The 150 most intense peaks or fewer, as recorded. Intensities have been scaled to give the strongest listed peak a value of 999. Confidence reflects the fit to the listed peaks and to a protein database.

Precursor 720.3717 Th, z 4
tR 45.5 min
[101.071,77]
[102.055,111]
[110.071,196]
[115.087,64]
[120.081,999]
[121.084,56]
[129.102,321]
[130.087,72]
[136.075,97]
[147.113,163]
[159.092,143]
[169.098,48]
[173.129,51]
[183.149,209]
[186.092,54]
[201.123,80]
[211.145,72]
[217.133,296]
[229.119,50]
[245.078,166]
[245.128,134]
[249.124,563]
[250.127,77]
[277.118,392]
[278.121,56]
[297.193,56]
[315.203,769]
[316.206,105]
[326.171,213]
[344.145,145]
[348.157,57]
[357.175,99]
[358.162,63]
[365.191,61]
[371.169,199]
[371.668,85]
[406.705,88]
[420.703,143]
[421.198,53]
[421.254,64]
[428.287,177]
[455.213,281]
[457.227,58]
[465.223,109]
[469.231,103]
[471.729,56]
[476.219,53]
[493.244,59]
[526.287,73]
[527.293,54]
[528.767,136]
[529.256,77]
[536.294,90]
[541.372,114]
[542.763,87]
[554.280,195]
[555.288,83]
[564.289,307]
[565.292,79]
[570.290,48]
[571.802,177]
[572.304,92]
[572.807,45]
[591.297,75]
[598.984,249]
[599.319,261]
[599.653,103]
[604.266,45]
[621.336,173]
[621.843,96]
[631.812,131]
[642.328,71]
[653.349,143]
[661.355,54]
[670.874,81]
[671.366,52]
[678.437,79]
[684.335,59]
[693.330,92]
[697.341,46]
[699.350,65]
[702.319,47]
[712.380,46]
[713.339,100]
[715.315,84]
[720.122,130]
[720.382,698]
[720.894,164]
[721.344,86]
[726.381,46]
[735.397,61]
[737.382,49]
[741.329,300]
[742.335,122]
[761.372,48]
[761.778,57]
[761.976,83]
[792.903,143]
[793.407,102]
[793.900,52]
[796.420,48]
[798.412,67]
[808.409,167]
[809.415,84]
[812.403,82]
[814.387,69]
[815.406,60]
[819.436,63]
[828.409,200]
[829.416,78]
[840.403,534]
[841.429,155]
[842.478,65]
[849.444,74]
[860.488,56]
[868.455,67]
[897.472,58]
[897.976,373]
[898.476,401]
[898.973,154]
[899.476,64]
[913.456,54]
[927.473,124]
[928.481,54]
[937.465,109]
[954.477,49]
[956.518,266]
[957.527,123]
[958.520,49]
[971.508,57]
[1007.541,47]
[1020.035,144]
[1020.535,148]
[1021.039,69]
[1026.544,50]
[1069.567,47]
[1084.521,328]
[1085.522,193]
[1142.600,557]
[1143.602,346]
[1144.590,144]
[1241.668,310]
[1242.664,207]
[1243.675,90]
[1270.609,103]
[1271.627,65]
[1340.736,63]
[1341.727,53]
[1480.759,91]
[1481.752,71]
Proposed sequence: FEAQQHVPFPLDEVVWDYHLLPAK, secure, 99%
Modified residues: none
Monoisotopic mass: 2877.4490 Da
Matched intensity: 73%
Bonds covered: 21 of 23
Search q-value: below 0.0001
From protein: Cell division protein FtsA (Amuc_1101, B2UR42)
Residues: 84-107
Organism: Akkermansia muciniphila
Fragment assignments: 101.071 is Imm-Q, 102.055 is Imm-E, 110.071 is Imm-H, 120.081 is Imm-F, 121.084 is Imm-F M+1, 129.102 is y1-H2O, 130.087 is y1-NH3, 136.075 is Imm-Y, 147.113 is y1, 159.092 is Imm-W, 169.098 is int PA, 183.149 is int PL-CO, 201.123 is y2-NH3, 211.145 is int PL, 217.133 is int PF-CO, 229.119 is int LD, 245.078 is int DE, 245.128 is int PF, 249.124 is a2, 250.127 is a2 M+1, 277.118 is b2, 278.121 is b2 M+1, 297.193 is y3-H2O, 315.203 is y3, 316.206 is y3 M+1, 326.171 is int PLD, 344.145 is int DEV, 348.157 is b3, 358.162 is int LDE, 365.191 is int QHV, 371.169 is b6++, 371.668 is b6++ M+1, 420.703 is b7++, 421.254 is y7++, 428.287 is y4, 455.213 is int PLDE, 457.227 is int LDEV, 465.223 is int AQQH, 469.231 is b8++, 476.219 is b4, 541.372 is y5, 542.763 is b9++, 554.280 is int PLDEV, 555.288 is int PLDEV M+1, 570.290 is int PFPLD, 571.802 is y9++, 572.304 is y9++ M+1, 572.807 is y9++ M+2, 591.297 is b10++, 598.984 is y15+++, 599.319 is y15+++ M+1, 599.653 is y15+++ M+2, 604.266 is b5, 621.336 is y10++, 621.843 is y10++ M+1, 653.349 is int PLDEVV, 670.874 is y11++, 678.437 is y6, 713.339 is a6, 726.381 is y12-H2O++, 735.397 is y12++, 741.329 is b6, 742.335 is b6 M+1, 792.903 is y13++, 793.407 is y13++ M+1, 812.403 is a7, 840.403 is b7, 849.444 is y14++, 897.976 is y15++, 898.476 is y15++ M+1, 898.973 is y15++ M+2, 899.476 is y15++ M+3, 937.465 is b8, 956.518 is y8, 957.527 is y8 M+1, 971.508 is y16++, 1020.035 is y17++, 1020.535 is y17++ M+1, 1021.039 is y17++ M+2, 1069.567 is y18++, 1084.521 is b9, 1085.522 is b9 M+1, 1142.600 is y9, 1143.602 is y9 M+1, 1241.668 is y10, 1242.664 is y10 M+1, 1243.675 is y10 M+2, 1340.736 is y11, 1341.727 is y11 M+1

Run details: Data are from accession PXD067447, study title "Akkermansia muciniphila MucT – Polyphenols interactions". Origin (species): Akkermansia muciniphila ATCC BAA-835. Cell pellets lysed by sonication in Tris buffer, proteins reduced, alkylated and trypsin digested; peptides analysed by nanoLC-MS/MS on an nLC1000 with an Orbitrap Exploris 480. Recorded for this sample: strain: MucT (ATCC BAA-835); material: cells; medium: basal medium; treatment: vehicle control; time: 21 h. Digestion: trypsin. Tandem mass spectra were obtained on Orbitrap Exploris 480 by means of HCD fragmentation.